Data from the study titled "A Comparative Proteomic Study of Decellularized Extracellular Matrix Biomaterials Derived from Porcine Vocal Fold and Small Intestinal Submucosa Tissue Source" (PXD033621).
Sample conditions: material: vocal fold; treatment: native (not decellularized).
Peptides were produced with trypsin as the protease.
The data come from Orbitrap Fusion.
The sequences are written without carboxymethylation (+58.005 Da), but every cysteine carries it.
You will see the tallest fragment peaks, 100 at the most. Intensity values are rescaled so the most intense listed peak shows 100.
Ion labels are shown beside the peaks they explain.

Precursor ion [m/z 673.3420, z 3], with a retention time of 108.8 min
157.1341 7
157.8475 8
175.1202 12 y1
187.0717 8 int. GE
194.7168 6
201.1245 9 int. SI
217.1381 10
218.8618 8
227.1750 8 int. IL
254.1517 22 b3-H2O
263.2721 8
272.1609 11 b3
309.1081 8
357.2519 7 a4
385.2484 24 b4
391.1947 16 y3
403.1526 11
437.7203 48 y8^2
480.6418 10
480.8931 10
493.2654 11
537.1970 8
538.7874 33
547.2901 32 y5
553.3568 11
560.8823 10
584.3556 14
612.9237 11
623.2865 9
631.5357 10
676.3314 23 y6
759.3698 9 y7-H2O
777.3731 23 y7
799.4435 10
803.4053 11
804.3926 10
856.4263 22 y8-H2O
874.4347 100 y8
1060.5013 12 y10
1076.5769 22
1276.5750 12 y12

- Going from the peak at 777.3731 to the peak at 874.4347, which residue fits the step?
  The separation is 97.0616, consistent with proline (P) at residue mass 97.0528.

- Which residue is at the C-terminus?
  That is arginine (R).

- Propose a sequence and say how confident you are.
  ASILIMLTDGEPTEGVTDR
Reliability: high

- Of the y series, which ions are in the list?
  y1, y3, y5, y6, y7, y8, y10 and y12.

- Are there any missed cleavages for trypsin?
  Zero.

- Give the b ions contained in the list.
  b3 and b4.

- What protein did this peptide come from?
  Inter-alpha-trypsin inhibitor heavy chain H1 (ITIH1, Q29052), residues 387 to 405 (other genes whose proteins hold it: 19).